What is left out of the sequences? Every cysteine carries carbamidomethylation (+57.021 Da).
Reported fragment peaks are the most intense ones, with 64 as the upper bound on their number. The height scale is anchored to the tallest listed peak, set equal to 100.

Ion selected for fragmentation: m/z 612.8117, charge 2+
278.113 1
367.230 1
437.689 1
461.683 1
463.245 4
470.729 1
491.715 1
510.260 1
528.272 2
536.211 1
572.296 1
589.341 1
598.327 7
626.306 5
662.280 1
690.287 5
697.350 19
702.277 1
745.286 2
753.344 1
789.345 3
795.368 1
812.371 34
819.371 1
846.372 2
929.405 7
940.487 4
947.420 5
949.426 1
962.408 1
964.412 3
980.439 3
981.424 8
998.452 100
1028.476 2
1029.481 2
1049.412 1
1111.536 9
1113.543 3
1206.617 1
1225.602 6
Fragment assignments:
  463.245 y4+
  626.306 y5+ +Y
  697.350 y6+ +A
  812.371 y7+ +D
  998.452 y8+ +W
  1111.536 y9+ +I
  528.272 b4+
  980.439 y8-H2O+
  981.424 y8-NH3+
  510.260 b4-H2O+
  536.211 int(WDAY)
Leading candidate: IIWDAYTTNK [99%]
Formula: C57H85N13O17 | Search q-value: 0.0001 | Protein's organism: Periconia digitata | Termini: one end was not made by the enzyme | Residues the ladder does not order: T7-K10

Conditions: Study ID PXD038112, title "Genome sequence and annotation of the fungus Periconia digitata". The sample comes from Periconia digitata. Experimental condition: strain: Y3 (CNCM I-4278); material: mycelium. Protein digestion was performed with trypsin. Measurements were performed with timsTOF Pro as the instrument.